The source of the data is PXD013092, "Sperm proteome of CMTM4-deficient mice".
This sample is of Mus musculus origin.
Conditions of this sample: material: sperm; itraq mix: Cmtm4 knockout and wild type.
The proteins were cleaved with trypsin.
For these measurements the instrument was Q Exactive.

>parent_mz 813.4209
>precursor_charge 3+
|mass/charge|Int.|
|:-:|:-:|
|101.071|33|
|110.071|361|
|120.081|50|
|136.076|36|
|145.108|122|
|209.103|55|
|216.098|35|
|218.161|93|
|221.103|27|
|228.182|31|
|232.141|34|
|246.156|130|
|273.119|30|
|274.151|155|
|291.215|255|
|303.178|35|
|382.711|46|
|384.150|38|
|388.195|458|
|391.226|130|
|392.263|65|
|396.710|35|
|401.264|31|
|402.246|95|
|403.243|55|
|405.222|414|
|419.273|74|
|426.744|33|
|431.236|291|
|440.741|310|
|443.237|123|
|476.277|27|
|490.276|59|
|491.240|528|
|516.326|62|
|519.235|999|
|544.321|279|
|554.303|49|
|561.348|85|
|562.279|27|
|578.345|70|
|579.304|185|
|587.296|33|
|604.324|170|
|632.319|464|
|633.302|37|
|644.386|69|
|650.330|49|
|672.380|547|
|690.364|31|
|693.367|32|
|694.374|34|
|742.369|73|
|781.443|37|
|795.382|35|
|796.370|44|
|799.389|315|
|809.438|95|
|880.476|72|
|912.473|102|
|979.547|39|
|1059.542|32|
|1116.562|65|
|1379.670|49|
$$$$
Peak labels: 291.215 (y1 +K[iTRAQ4plex]), 419.273 (y2 +Q), 579.304 (y3 +C[Carbamidomethyl]), 742.369 (y4 +Y), 799.389 (y5 +G), 912.473 (y6 +I), 1059.542 (y7 +F), 1116.562 (y8 +G), 232.141 (b1 +[iTRAQ4plex]-S), 303.178 (b2 +A), 431.236 (b3 +Q), 544.321 (b4 +L), 672.380 (b5 +Q), 809.438 (b6 +H), 405.222 (b6++), 880.476 (b7 +A), 440.741 (b7++), 979.547 (b8 +V), 490.276 (b8++), 554.303 (b9++ +Q), 690.364 (b12++ +SQG), 401.264 (y2-H2O), 402.246 (y2-NH3), 562.279 (y3-NH3), 396.710 (b6-NH3++), 403.243 (a3), 516.326 (a4), 644.386 (a5), 781.443 (a6), 209.103 (internal HA), 216.098 (internal QS), 273.119 (internal SQG), 101.071 (imm. Q), 110.071 (imm. H), 120.081 (imm. F), 136.076 (imm. Y), 145.108 (whole tag)
Shortlist:
1. [iTRAQ4plex]-SAQLQHAVQSQGFIGYC[Carbamidomethyl]QK[iTRAQ4plex] (very high, 99%)
PTMs: an iTRAQ 4-plex tag on the N-terminus, carbamidomethylation on C17 and an iTRAQ 4-plex tag on K19 | Share of listed intensity explained: 53% | From protein: Protein transport protein Sec31A (Sec31a, Q3UPL0) | Measured neutral mass: 2437.241 Da | Stretches of unproven order: S10-Q11